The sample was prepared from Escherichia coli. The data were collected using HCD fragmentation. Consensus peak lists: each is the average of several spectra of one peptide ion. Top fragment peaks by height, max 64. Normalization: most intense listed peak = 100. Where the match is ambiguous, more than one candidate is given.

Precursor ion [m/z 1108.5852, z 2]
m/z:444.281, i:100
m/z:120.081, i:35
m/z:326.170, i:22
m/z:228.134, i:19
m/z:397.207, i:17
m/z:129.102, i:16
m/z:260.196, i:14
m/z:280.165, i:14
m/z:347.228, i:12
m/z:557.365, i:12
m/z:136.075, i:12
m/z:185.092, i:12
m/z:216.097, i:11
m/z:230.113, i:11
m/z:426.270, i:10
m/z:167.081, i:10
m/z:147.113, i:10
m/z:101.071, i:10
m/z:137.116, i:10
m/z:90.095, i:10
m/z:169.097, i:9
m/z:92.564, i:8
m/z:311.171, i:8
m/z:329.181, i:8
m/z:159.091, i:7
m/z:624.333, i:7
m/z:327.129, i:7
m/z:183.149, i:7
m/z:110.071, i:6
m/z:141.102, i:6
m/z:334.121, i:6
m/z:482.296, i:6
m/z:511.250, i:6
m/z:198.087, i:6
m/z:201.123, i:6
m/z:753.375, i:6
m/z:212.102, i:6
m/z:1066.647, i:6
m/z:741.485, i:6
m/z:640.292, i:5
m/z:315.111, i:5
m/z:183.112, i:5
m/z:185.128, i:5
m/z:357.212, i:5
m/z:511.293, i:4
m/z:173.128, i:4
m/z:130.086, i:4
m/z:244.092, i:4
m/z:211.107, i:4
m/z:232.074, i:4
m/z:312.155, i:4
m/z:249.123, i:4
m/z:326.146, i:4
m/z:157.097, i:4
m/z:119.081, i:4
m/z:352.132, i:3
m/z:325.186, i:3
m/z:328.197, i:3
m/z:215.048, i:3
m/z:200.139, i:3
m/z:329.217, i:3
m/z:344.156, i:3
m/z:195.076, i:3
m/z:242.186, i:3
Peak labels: 147.113 y1; 260.196 y2; 347.228 y3; 444.281 y4; 557.365 y5; 741.485 y7; 1066.647 y10; 228.134 b2; 329.181 b3; 129.102 y1-H2O; 130.086 y1-NH3; 242.186 y2-H2O; 329.217 y3-H2O; 426.270 y4-H2O; 211.107 b2-NH3; 311.171 b3-H2O; 312.155 b3-NH3; 200.139 a2; 157.097 internal PS-CO; 167.081 internal PS-H2O; 173.128 internal SL-CO; 183.112 internal SL-H2O; 185.092 internal PS; 185.128 internal AL; 198.087 internal NT-H2O; 201.123 internal SL; 212.102 internal NP; 216.097 internal NT; 230.113 internal TQ; 232.074 internal QC; 244.092 internal EN; 249.123 internal TF; 325.186 internal NPL; 326.146 internal NTQ-H2O; 326.170 internal PLD; 334.121 internal CTF-H2O; 344.156 internal NTQ; 352.132 internal CTF; 397.207 internal PLDA; 101.071 imm(Q); 120.081 imm(F)
Sequence: INTQCTFVENPLDALIPSLK (prob. 90%)
Mods: none; Bonds covered: 9 of 19; Protein match: Histidine-binding periplasmic protein (hisJ, P0AEU0); Protein's organism: Escherichia coli